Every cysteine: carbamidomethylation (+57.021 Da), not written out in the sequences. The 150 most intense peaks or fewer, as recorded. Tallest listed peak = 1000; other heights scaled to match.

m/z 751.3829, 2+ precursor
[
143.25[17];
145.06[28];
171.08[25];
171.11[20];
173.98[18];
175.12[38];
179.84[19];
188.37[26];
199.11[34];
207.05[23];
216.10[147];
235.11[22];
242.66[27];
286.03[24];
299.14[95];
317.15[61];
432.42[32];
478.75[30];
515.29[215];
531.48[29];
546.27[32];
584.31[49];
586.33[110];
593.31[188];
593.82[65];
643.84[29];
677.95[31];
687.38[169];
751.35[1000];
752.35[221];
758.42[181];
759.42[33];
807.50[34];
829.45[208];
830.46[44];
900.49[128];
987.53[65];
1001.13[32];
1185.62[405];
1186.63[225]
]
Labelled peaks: 175.12 = y1 +R, 515.29 = y5, 586.33 = y6 +A, 687.38 = y7 +T, 758.42 = y8 +A, 829.45 = y9 +A, 900.49 = y10 +A, 987.53 = y11 +S, 1185.62 = y13 +PT, 593.31 = y13²⁺, 643.84 = y14²⁺ +T, 145.06 = b2 +SG, 216.10 = b3 +A, 317.15 = b4 +T, 584.31 = y13-H2O²⁺, 299.14 = b4-H2O, 171.11 = internal-TP-CO, 199.11 = internal-TP, 593.82 = y13²⁺ M+1, 759.42 = y8 M+1, 1186.63 = y13 M+1
Likeliest peptide: SGATPTSAAATAPSGVR [0.99]
Mods: none; Theoretical neutral mass: 1500.7532 Da; Mass error: -1.3 ppm; Share of listed intensity explained: 60%; Organism: Homo sapiens; Observed mass: 1500.751 Da; Residues the ladder does not order: S1-G2, P5-T6, P13-V16

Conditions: Material from Homo sapiens was analysed. Precursors were fragmented using HCD.